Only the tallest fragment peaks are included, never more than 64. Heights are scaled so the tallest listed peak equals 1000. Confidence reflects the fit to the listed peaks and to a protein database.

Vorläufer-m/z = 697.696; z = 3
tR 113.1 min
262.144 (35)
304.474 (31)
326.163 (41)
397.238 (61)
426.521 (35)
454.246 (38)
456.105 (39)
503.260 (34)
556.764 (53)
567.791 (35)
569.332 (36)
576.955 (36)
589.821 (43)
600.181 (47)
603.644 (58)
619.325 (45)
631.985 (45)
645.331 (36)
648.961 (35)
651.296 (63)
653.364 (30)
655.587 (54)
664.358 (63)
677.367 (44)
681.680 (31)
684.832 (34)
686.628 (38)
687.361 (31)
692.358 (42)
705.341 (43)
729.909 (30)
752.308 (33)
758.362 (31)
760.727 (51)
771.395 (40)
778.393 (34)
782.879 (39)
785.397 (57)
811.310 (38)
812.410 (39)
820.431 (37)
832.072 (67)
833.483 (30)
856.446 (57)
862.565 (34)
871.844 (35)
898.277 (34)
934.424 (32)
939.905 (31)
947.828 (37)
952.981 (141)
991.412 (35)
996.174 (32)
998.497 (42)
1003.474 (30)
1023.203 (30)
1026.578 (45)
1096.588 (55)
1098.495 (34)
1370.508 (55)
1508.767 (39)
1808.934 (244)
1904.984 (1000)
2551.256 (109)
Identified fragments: 326.163 [y6(2+)]; 998.497 [y9 +FSL]; 820.431 [y15(2+)]; 1904.984 [y18 +PPA]; 952.981 [y18(2+)]; 664.358 [b13(2+)]
Best hit: VSPPAADVLKDFSLAGNFSR
ID confidence: 0.90
Chemical formula: C94H147N25O29
Calculated mass: 2090.0797 Da
Explained intensity: 34%
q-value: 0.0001
Protein: Transforming acidic coiled-coil-containing protein 2 (TACC2, O95359)
Position in protein: 961-980
Taxon: Homo sapiens
Measured neutral mass: 2090.066 Da
Stretches of unproven order: V1-S2, P3-A5, A6-D11, F12-S13, A15-R20

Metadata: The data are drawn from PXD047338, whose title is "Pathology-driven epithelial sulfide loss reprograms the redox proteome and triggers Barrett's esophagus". organism=Homo sapiens. Cleaved with trypsin. The peptides were measured on timsTOF Pro 2.